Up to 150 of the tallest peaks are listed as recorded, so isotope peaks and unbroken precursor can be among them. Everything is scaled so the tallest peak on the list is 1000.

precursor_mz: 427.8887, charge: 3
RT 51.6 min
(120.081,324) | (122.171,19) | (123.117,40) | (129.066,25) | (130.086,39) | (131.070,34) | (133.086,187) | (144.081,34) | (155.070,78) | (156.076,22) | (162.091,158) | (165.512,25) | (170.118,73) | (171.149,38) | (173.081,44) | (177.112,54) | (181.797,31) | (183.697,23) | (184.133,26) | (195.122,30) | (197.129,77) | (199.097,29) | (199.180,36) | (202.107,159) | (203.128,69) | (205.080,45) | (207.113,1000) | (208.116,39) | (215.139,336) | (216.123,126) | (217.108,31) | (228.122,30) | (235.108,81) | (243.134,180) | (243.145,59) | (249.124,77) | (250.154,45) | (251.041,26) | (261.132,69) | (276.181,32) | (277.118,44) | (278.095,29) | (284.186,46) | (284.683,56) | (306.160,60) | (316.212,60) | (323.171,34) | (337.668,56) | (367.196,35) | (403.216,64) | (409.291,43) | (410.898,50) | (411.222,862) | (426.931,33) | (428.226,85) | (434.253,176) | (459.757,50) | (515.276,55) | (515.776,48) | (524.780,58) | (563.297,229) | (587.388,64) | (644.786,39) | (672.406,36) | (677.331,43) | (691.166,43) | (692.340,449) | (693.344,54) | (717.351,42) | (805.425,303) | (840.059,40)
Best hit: SFEIIEEMRK (0.99)
Modified residues: none
Chemical formula: C56H92N14O18S
Monoisotopic mass: 1280.6435 Da
Precursor error: +0.6 ppm
Backbone bonds with an ion: 6 of 9
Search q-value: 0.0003
Protein match: Cell surface protein (THSYN_22190, A0A2K8UIC0)
Residues: 346-355
Protein's organism: Candidatus Thiodictyon
Assignments: 120.081 imm. F; 130.086 y1-NH3; 207.113 a2; 208.116 a2 M+1; 215.139 EI-CO internal; 235.108 b2; 243.134 EI internal; 249.124 FE-CO internal; 277.118 FE internal; 337.668 y5-H2O++; 403.216 y6++; 434.253 y3; 459.757 y7++; 515.276 y8-H2O++; 515.776 y8-H2O++ M+1; 563.297 y4; 692.340 y5; 693.344 y5 M+1; 805.425 y6

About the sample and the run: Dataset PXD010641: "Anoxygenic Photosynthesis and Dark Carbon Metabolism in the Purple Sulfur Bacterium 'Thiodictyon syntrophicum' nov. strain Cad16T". Biological source: Candidatus Thiodictyon syntrophicum str. Cad16. The digesting enzyme was trypsin. Spectra were recorded on Q Exactive using HCD fragmentation.